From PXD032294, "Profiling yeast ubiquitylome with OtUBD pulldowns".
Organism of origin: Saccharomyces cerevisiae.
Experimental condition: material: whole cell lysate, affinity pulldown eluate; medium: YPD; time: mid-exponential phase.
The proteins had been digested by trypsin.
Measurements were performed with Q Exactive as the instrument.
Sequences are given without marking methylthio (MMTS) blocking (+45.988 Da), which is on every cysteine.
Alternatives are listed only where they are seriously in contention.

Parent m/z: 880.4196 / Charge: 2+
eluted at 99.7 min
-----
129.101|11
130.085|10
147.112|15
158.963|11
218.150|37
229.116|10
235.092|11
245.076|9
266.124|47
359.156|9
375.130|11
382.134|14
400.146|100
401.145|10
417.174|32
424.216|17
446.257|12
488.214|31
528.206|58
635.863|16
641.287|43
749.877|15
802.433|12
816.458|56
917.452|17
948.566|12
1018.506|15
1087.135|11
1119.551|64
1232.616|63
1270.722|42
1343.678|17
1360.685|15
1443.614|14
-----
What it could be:
  CIHQLTTDLQDEVAK: 99%
Mass error: -1.9 ppm
Matched intensity: 69%
Neutral mass: 1758.825 Da
Residues the ladder does not order: C1-H3, L9-D11
Ions assigned: 400.146 b3, 1119.551 y10, 1232.616 y11, 528.206 b4, 266.124 HQ internal, 641.287 b5, 218.150 y2, 917.452 y8, 1343.678 y12-NH3, 147.112 y1, 1360.685 y12, 1018.506 y9, 1443.614 b12, 382.134 b3-H2O, 446.257 y4, 802.433 y7, 129.101 y1-H2O, 235.092 a2, 130.085 y1-NH3, 229.116 DL internal, 245.076 b2-H2O